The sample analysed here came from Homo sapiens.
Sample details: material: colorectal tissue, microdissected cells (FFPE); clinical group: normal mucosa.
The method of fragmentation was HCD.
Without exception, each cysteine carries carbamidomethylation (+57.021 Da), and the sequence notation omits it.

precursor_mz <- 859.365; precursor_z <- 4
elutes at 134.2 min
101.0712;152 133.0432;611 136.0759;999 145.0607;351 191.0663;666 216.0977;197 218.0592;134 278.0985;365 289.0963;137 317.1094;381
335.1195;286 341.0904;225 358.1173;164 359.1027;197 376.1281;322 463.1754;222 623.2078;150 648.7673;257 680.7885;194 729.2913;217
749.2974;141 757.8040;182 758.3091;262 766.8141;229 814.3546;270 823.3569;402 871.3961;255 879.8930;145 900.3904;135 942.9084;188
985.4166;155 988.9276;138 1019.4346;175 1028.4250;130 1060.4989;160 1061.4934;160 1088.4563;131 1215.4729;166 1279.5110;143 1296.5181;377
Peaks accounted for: 101.07 (a1) | 133.04 (imm. C(cam)) | 136.08 (imm. Y) | 145.06 (int(GS)) | 191.07 (y2) | 216.10 (b2) | 218.06 (int(GC)) | 278.10 (y3) | 289.10 (int(CQ)) | 317.11 (y4-18) | 335.12 (y4) | 358.12 (b3-18) | 359.10 (b3-17) | 376.13 (b3) | 463.18 (y5) | 623.21 (y6) | 648.77 (y12(2+)) | 680.79 (b12(2+)) | 729.29 (b13-18(2+)) | 757.80 (b14-18(2+)) | 758.31 (b14-18(2+) 13C) | 766.81 (b14(2+)) | 814.35 (b15-18(2+)) | 823.36 (b15(2+)) | 879.89 (b16(2+)) | 942.91 (y17-18(2+)) | 1279.51 (y12-17) | 1296.52 (y12)
First choice: QSCPAGERCSVQN[Deamidated]GLLGCYPDRFGTCQGSGD
Probability correct: 0.85
Mods: deamidation on N13 | Chemical formula: C137H212N44O52S4 | Backbone bonds with an ion: 12 of 30 | Protein match: IgGFc-binding protein (FCGBP, Q9Y6R7) | Measured neutral mass: 3433.431 Da | Order not shown by the fragments: Q1-S2, P4-Q12, N13-G14, G17-Y19, P20-T25, G30-D31